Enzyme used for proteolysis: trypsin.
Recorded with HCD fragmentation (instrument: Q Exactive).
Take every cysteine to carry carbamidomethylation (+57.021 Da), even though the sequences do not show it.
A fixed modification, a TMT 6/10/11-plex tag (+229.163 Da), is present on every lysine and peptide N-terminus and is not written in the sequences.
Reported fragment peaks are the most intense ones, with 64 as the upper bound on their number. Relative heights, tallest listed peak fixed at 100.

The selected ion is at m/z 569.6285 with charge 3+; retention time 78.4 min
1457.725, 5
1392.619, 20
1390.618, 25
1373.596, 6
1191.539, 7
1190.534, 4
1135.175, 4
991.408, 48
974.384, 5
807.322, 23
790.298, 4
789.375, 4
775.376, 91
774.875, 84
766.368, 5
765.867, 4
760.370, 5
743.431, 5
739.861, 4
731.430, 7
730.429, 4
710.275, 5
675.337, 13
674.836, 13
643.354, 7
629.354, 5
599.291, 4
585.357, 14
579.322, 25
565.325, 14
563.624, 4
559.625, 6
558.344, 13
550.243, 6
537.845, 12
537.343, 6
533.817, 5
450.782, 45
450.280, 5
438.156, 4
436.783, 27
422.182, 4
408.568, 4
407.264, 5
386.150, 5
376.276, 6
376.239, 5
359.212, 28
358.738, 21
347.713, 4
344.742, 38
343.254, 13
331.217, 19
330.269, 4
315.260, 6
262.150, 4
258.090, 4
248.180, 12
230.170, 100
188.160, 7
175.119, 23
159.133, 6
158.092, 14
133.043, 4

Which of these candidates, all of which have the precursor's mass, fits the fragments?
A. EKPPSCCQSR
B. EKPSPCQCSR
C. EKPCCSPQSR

Candidate B, EKPSPCQCSR. b and y ions that find a matching peak: 10 for A, 14 for B and 7 for C.

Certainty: confident
Peak labels: 230.170 tag ion; 991.408 y8; 450.782 b4^2; 359.212 b1; 579.322 b6^2; 175.119 y1; 807.322 y6; 358.738 b2^2; 331.217 a1; 158.092 y1-NH3; 675.337 y9^2 M+1; 674.836 y9^2; 643.354 b7^2; 550.243 y4; 386.150 int. PCQ; 710.275 y5; 407.264 b3^2; 974.384 y8-NH3; 262.150 y2; 563.624 p-H2O^3; 790.298 y6-NH3; 422.182 y3; 133.043 imm C(cam)